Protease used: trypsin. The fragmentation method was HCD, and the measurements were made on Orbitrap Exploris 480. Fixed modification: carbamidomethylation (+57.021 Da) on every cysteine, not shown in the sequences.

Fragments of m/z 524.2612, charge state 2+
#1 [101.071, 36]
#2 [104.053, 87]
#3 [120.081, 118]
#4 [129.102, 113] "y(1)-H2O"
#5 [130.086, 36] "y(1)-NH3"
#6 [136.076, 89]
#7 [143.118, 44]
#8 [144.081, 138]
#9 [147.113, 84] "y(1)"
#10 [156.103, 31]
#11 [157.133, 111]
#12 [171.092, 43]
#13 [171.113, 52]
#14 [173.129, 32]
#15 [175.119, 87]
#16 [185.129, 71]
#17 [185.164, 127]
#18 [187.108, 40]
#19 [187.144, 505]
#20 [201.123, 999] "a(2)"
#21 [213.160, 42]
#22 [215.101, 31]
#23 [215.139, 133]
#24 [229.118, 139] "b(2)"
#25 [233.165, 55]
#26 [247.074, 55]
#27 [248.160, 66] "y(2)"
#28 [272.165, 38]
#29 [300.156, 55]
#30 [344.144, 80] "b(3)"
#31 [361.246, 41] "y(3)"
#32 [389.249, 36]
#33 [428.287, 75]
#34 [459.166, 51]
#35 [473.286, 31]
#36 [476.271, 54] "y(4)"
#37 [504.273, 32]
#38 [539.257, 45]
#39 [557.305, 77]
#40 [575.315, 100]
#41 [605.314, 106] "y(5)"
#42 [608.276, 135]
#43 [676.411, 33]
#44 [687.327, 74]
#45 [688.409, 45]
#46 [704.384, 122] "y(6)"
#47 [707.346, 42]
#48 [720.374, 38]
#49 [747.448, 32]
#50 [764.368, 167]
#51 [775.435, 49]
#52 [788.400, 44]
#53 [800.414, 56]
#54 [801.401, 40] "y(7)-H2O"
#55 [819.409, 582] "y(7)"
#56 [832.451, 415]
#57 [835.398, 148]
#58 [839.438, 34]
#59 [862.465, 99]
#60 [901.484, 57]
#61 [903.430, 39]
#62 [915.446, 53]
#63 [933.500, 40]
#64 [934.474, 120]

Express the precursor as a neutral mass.
Take the m/z, subtract 1.00728, multiply what remains by 2, and you get 1046.508 Da.

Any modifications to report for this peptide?
None to report.

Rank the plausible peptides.
DIDVEDLTK
Confidence in the match: 99%

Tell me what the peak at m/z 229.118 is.
The ion b(2) accounts for m/z 229.118: the first 2 residues (DI), charge 1+.